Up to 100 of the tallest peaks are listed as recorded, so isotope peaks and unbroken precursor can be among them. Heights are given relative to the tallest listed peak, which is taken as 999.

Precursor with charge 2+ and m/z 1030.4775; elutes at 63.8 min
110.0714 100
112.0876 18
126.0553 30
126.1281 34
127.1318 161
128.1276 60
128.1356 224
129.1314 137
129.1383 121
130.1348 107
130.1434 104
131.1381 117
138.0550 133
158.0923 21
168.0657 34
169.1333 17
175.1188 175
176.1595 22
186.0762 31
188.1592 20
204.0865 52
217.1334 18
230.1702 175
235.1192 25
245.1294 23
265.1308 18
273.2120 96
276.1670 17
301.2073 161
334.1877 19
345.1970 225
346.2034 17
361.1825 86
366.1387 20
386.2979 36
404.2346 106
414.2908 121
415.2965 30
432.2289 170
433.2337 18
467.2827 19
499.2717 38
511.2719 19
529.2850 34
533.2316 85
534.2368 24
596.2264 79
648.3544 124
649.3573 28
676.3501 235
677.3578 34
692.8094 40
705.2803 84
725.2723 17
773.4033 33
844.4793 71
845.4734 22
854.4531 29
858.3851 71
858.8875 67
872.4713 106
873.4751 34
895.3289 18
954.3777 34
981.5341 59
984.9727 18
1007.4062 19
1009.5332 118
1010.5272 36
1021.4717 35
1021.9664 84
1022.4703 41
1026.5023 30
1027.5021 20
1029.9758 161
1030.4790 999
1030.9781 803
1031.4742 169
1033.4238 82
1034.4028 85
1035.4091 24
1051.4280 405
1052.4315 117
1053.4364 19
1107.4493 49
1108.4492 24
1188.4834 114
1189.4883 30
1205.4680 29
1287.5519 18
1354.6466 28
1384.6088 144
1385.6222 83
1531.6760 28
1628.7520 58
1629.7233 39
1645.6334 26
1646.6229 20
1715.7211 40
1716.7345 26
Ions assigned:
175.1188,y1
276.1670,y2
596.2264,y4
725.2723,y5
954.3777,y8
1051.4280,y9
1188.4834,y10
1287.5519,y11
1384.6088,y12
692.8094,y12++
1531.6760,y13
858.3851,y15++
345.1970,b1
432.2289,b2
529.2850,b3
676.3501,b4
773.4033,b5
872.4713,b6
1009.5332,b7
158.0923,y1-NH3
1033.4238,y9-H2O
1034.4028,y9-NH3
511.2719,b3-H2O
854.4531,b6-H2O
404.2346,a2
648.3544,a4
844.4793,a6
981.5341,a7
1021.4717,precursor-H2O++
1021.9664,precursor-NH3++
1030.4790,precursor++
217.1334,internal-PF-CO
235.1192,internal-HP
245.1294,internal-PF
334.1877,internal-PVH
110.0714,imm. H
112.0876,imm. R-NH3
230.1702,whole tag
126.1281,reporter
127.1318,reporter
128.1276,reporter
128.1356,reporter
129.1314,reporter
129.1383,reporter
130.1348,reporter
130.1434,reporter
131.1381,reporter
346.2034,b1 13C
433.2337,b2 13C
649.3573,a4 13C
677.3578,b4 13C
858.8875,y15++ 13C
873.4751,b6 13C
1022.4703,precursor-NH3++ 13C
1030.9781,precursor++ 13C
1031.4742,precursor++ 13C2
1035.4091,y9-NH3 13C
1052.4315,y9 13C
1053.4364,y9 13C2
1189.4883,y10 13C
1385.6222,y12 13C
Interpretation: (tmt)-DSPFPVHPGTAEC(cam)C(cam)TR
Match confidence: 99%
Calculated monoisotopic mass: 2058.9454 Da; Error: -2.4 ppm; Share of listed intensity explained: 79%; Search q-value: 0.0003; From protein: Vitamin D-binding protein (GC, A0A8P0TJY2); Residues: 116-131; Neutral mass: 2058.940 Da; Residues the ladder does not order: G9-A11

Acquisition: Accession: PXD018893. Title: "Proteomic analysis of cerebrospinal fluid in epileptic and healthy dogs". The sample originates from Canis lupus familiaris. Digest: trypsin. Source instrument: Q Exactive Plus.